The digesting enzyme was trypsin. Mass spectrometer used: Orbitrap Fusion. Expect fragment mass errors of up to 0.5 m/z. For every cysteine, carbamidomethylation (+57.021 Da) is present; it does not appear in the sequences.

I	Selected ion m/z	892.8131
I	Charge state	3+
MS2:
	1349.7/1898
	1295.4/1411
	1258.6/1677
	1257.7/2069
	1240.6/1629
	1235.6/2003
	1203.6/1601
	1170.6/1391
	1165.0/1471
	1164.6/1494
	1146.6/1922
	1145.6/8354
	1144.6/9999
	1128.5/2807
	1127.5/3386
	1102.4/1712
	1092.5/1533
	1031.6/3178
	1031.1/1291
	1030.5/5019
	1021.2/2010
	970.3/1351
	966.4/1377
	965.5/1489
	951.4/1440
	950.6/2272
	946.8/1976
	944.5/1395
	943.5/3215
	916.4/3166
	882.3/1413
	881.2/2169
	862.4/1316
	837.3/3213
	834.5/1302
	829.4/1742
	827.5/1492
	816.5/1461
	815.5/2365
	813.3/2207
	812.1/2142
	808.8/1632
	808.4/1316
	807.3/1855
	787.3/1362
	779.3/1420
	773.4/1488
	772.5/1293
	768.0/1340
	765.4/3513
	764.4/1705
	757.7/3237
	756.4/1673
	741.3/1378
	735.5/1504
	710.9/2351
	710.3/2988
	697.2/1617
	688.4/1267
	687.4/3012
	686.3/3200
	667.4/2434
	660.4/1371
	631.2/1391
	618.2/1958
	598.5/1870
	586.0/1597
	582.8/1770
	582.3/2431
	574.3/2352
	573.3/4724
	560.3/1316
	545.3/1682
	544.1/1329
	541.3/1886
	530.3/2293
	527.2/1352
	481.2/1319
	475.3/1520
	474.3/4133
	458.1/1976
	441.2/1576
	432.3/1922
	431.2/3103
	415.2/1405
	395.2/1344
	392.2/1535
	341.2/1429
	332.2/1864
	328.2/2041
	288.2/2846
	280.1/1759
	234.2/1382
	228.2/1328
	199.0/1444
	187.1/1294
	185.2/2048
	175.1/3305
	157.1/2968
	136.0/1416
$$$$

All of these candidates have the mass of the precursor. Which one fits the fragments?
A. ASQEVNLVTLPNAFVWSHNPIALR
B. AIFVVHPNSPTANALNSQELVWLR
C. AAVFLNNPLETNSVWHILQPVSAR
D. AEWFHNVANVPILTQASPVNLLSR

B, sequence AIFVVHPNSPTANALNSQELVWLR. Counting the matched b and y ions gives 2 for A, 23 for B, 7 for C and 3 for D.

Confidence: near certain, 99%
Peak labels: [(157.1, "a2 or y1-H2O"), (175.1, "y1"), (185.2, "b2"), (288.2, "y2"), (332.2, "b3"), (431.2, "b4"), (474.3, "y3"), (475.3, "y3 iso1"), (530.3, "b5"), (573.3, "y4"), (574.3, "y4 iso1"), (582.3, "b11 2+"), (667.4, "b6"), (686.3, "y5"), (710.3, "b14 2+"), (757.7, "y13 2+"), (764.4, "b7"), (815.5, "y6"), (816.5, "y6 iso1"), (943.5, "y7"), (944.5, "y7 iso1"), (965.5, "b9"), (1030.5, "y8"), (1127.5, "y9-NH3"), (1128.5, "y9-NH3 iso1"), (1144.6, "y9"), (1145.6, "y9 iso1"), (1240.6, "y10-NH3"), (1257.7, "y10"), (1258.6, "y10 iso1")]